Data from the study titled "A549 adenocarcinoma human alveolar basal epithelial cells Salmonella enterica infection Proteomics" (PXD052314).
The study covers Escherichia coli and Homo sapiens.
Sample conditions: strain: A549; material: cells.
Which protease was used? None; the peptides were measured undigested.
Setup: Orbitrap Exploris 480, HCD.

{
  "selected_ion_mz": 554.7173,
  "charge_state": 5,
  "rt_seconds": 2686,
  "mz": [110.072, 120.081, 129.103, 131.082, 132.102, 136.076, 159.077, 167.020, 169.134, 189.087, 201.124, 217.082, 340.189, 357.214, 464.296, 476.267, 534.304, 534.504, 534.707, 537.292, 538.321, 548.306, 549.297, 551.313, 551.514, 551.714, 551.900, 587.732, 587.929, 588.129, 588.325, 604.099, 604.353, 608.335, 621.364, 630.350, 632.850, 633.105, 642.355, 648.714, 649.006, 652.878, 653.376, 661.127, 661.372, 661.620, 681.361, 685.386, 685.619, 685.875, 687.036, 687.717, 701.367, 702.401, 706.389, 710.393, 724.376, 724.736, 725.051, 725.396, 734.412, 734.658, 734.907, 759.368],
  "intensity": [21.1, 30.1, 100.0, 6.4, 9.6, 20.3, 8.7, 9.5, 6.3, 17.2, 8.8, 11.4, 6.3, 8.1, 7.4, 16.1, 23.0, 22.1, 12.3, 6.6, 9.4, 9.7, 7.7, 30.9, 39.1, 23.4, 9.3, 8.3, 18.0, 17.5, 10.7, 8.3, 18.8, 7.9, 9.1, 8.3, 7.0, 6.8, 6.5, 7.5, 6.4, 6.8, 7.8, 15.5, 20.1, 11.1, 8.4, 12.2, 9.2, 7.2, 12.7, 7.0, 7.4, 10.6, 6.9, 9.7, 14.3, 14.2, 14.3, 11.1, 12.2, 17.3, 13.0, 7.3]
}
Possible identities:
1. KLDIKLDSEDKDKEGKPLLKAVMR (0.90)
Elemental formula: C121H213N33O38S; Monoisotopic mass: 2768.5470 Da; Mass error: +1.1 ppm; Intensity explained: 25%; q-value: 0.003; Organism: Homo sapiens; Order not fixed by the main ion series: K1-D3, I4-K5, D7-D10, K11-K13, E14-K16, P17-L19, A21-R24
Interpreted peaks: b3-NH3 340.189, b3 357.214, y8²⁺ 464.296, y4 476.267, y14³⁺ 538.321, prec-NH3⁵⁺ 551.313, prec-NH3⁵⁺+i 551.514, prec-NH3⁵⁺+2i 551.714, y5 604.353, y11²⁺ 621.364, y18³⁺ 687.036, y19³⁺ 724.736, y13-NH3²⁺ 734.412, y13-NH3²⁺+i 734.907